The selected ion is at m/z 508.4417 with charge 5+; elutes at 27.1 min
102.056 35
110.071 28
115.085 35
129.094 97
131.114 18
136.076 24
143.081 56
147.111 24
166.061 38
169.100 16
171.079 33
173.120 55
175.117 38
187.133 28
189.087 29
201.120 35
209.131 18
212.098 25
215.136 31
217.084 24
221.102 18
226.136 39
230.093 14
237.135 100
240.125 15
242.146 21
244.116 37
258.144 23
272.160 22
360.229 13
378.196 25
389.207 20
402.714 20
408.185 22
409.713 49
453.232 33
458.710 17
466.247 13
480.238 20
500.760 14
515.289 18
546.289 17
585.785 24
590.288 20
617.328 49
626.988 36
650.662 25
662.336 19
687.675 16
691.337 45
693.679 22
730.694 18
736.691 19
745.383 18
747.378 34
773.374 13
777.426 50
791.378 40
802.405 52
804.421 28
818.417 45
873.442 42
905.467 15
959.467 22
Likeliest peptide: TDNEEAPKEEPKPNPAEEEKEK - 90%
Modifications: none; Chemical formula: C106H168N28O44; Calculated mass: 2537.1769 Da; Mass error: -1.9 ppm; Intensity explained: 20%; Cleavages seen: 10 of 21; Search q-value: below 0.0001; Observed mass: 2537.172 Da; Order not fixed by the main ion series: T1-D2, P7-K12, P13-N14, P15-A16, E18-E21
Matched peaks:
147.111  y1
662.336  y5
791.378  y6
959.467  y8
480.238  y8^2
585.785  y10^2
626.988  y16^3
650.662  y17^3
693.679  y18^3
736.691  y19^3
217.084  b2
258.144  y2-H2O
773.374  y6-H2O
189.087  a2
102.056  imm E

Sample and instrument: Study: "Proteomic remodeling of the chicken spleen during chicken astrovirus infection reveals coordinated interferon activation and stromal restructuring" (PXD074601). The sample was prepared from Gallus gallus. Conditions of this sample: strain: specific-pathogen-free White Leghorn; material: spleen; time: 4 days post-infection. Digestion of the proteins employed trypsin. The experiment used Q Exactive as its mass spectrometer.